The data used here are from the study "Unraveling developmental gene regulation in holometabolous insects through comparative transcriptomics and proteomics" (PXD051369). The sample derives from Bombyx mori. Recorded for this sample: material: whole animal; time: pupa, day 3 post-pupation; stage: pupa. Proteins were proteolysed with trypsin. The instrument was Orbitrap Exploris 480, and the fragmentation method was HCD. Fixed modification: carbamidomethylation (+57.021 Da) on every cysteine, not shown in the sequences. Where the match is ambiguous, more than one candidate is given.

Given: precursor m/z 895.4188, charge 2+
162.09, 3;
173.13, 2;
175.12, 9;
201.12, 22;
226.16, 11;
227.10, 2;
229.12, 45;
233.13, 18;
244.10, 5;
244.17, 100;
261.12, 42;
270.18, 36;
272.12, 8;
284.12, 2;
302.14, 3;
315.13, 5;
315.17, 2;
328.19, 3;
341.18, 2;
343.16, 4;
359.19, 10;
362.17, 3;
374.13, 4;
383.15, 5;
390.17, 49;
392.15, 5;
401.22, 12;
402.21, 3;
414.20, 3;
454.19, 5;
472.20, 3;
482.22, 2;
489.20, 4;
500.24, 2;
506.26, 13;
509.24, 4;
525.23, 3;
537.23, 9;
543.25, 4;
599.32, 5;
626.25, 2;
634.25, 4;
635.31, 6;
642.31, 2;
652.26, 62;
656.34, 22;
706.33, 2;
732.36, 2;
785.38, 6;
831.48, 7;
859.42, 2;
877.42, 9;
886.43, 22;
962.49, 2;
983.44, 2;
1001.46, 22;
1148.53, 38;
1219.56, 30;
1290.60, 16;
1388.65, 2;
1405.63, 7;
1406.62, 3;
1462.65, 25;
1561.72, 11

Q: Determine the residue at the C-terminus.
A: Arginine, R.

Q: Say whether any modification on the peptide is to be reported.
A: No, none.

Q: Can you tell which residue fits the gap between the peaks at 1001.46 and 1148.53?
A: The difference is 147.07, which corresponds to phenylalanine (F), residue mass 147.07.

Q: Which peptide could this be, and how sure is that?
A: VEVGDAAFDTEGPTPER (0.99)

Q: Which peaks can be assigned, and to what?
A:
| m/z | ion |
|---|---|
| 175.12 | y(1) |
| 201.12 | a(2) |
| 229.12 | b(2) |
| 272.12 | int(VGD) |
| 284.12 | int(EGP) |
| 315.13 | int(GDAA) |
| 328.19 | b(3) |
| 343.16 | int(VGDA) |
| 401.22 | y(3) |
| 482.22 | b(5)-H2O |
| 500.24 | b(5) |
| 599.32 | y(5) |
| 642.31 | b(7) |
| 656.34 | y(6) |
| 785.38 | y(7) |
| 886.43 | y(8) |
| 983.44 | y(9)-H2O |
| 1001.46 | y(9) |
| 1148.53 | y(10) |
| 1219.56 | y(11) |
| 1290.60 | y(12) |
| 1405.63 | y(13) |
| 1462.65 | y(14) |
| 1561.72 | y(15) |

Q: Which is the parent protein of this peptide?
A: Fibronectin type-III domain-containing protein (101744329, A0A8R1WIL4), residues 845 to 861.

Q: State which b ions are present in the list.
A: b2, b3, b5 and b7.

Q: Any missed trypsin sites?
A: The peptide contains none.